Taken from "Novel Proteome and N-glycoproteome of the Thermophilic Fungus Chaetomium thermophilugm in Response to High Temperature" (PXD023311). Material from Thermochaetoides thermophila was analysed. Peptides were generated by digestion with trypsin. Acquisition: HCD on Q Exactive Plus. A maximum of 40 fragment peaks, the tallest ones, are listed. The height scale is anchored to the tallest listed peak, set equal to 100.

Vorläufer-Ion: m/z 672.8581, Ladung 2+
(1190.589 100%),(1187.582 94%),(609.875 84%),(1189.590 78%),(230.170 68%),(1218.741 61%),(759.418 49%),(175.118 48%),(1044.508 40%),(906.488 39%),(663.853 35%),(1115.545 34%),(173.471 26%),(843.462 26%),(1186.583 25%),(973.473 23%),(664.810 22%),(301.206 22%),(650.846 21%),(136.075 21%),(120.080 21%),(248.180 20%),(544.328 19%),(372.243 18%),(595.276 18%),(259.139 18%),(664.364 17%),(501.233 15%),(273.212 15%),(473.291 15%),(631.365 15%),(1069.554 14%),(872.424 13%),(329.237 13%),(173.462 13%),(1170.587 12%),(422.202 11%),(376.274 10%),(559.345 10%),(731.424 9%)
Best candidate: [TMT6plex]-AATASQFYTR
Match probability: 99%
Formula: C57[13C]4H94N15[15N]O18; Monoisotopic mass: 1343.7037 Da; Error: -1.5 ppm; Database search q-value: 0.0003; Protein: non-specific serine/threonine protein kinase (CTHT_0031400, G0S4L2); Species: Chaetomium thermophilum; Precursor neutral mass: 1343.702 Da; Order taken from the database: none
Ion assignments:
(1190.589 100%) ?,(1187.582 94%) ?,(609.875 84%) ?,(1189.590 78%) ?,(230.170 68%) tag ion,(1218.741 61%) ?,(759.418 49%) b(6),(175.118 48%) y(1),(1044.508 40%) y(9),(906.488 39%) b(7),(663.853 35%) prec-H2O 2+,(1115.545 34%) ?,(173.471 26%) ?,(843.462 26%) ?,(1186.583 25%) ?,(973.473 23%) y(8),(664.810 22%) ?,(301.206 22%) b(1),(650.846 21%) ?,(136.075 21%) Y immonium,(120.080 21%) F immonium,(248.180 20%) ?,(544.328 19%) b(4),(372.243 18%) b(2),(595.276 18%) ?,(259.139 18%) y(2)-NH3,(664.364 17%) ?,(501.233 15%) ?,(273.212 15%) a(1),(473.291 15%) b(3),(631.365 15%) b(5),(1069.554 14%) b(8),(872.424 13%) y(7),(329.237 13%) ?,(173.462 13%) ?,(1170.587 12%) b(9),(422.202 11%) y(3)-NH3,(376.274 10%) ?,(559.345 10%) ?,(731.424 9%) a(6)